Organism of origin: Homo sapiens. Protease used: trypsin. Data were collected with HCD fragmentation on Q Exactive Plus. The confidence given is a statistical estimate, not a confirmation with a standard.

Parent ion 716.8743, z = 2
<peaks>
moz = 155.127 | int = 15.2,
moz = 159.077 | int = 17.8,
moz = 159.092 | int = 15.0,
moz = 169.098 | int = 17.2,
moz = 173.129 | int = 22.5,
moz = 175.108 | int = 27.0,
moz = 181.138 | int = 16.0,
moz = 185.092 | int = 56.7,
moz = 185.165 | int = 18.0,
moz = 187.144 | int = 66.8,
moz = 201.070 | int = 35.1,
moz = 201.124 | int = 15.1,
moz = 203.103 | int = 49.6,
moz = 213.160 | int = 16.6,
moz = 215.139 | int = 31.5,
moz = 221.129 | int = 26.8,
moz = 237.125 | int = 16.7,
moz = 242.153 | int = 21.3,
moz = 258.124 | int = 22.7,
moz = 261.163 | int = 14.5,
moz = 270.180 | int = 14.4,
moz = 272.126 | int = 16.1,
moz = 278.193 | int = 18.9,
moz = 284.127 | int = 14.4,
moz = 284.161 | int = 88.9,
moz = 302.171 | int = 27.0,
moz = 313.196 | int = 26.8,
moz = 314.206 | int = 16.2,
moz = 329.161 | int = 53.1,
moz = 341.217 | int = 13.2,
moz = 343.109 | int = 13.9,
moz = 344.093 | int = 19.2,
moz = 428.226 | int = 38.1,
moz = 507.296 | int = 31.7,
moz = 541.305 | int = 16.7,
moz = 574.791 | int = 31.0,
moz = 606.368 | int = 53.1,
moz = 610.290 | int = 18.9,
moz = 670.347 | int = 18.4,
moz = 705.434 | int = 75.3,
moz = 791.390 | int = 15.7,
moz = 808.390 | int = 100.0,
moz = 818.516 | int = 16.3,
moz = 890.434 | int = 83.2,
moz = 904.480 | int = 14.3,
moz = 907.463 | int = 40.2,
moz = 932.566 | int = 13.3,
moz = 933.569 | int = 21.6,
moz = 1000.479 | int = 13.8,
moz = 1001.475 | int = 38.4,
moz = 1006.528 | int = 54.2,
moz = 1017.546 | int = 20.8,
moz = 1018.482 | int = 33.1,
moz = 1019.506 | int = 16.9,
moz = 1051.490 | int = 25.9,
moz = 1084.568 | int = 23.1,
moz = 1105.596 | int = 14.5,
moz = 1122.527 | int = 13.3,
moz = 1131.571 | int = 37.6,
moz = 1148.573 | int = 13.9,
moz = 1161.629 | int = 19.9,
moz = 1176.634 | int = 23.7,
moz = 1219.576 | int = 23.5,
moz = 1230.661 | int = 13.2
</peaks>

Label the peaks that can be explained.
155.127 y(1) | 313.196 y(3) | 428.226 y(4) | 541.305 y(5) | 670.347 y(6) | 890.434 y(8) | 1018.482 y(9) | 1131.571 y(10) | 1230.661 y(11) | 203.103 b(2) | 302.171 b(3) | 1000.479 y(9)-H2O | 1001.475 y(9)-NH3 | 185.092 b(2)-H2O | 284.161 b(3)-H2O | 175.108 a(2) | 314.206 int. TVL | 341.217 int. VLQ

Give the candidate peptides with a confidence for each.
{"TTVLQGYEIDASK[Label:13C(6)15N(2)]": "secure, 99%"}

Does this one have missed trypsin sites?
None present.

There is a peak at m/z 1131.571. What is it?
The signal at m/z 1131.571 corresponds to y(10), namely the last 10 residues (LQGYEIDASK), charge 1+.

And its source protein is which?
Teneurin-4 (TENM4, Q6N022), residues 1155 to 1167.

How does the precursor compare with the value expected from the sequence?
Theoretical m/z 716.8741; mass error +0.3 ppm.